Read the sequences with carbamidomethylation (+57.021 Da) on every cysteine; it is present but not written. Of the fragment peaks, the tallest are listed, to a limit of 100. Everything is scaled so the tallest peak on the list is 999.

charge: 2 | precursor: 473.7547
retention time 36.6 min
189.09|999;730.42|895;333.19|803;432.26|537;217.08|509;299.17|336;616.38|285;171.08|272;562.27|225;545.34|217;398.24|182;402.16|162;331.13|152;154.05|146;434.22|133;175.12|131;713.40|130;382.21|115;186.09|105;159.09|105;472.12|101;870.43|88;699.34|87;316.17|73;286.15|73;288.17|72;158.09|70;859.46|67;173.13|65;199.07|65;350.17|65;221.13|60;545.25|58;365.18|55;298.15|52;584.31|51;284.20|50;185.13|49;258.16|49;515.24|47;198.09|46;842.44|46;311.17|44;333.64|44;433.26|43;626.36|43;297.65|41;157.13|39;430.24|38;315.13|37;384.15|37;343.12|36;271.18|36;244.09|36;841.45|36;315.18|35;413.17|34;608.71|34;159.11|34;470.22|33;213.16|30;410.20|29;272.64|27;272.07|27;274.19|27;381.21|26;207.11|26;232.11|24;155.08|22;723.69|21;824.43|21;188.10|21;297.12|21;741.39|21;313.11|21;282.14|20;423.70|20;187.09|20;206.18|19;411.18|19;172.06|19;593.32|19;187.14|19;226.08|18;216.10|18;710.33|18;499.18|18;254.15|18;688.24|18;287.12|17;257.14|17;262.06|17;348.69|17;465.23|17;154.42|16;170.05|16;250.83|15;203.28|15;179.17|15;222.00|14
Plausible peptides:
1. SENAIVWK - 0.99
PTMs: none
Monoisotopic mass: 945.4920 Da
Matched intensity: 67%
Cleavages seen: 6 of 7
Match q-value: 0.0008
Protein: AP-2 complex subunit mu (Ap2m1, P84092)
Precursor neutral mass: 945.495 Da
Peptide ends: one end was not made by the enzyme
Residues whose order the peaks leave open: W7-K8
Peak annotations: a_2 = 189.09; y_6 = 730.42; y_2 = 333.19; y_3 = 432.26; b_2 = 217.08; internal NAI = 299.17; y_5 = 616.38; y_4 = 545.34; internal NAIV = 398.24; b_4 = 402.16; b_3 = 331.13; y_6-NH3 = 713.40; internal NA = 186.09; imm(W) = 159.09; y_2-NH3 = 316.17; internal VW = 286.15; internal NA-CO = 158.09; b_2-H2O = 199.07; internal AIV = 284.20; internal AI = 185.13; internal VW-CO = 258.16; b_5 = 515.24; y_7-NH3 = 842.44; internal AI-CO = 157.13; y_7++ = 430.24; internal ENA = 315.13; b_4-H2O = 384.15; internal EN = 244.09; y_7-H2O = 841.45; internal IV = 213.16; internal ENA-H2O = 297.12; b_3-H2O = 313.11; internal EN-H2O = 226.08; internal EN-CO = 216.10

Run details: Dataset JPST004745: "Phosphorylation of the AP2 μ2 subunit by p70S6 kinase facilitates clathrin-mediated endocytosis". Source species: Rattus rattus. Ap2m1 (μ2) protein analysed for phosphosites on an LTQ Orbitrap Elite. Recorded for this sample: treatment: p70S6 kinase inhibitor. enzyme=trypsin. Tandem mass spectra were obtained on LTQ Orbitrap Elite by means of HCD fragmentation.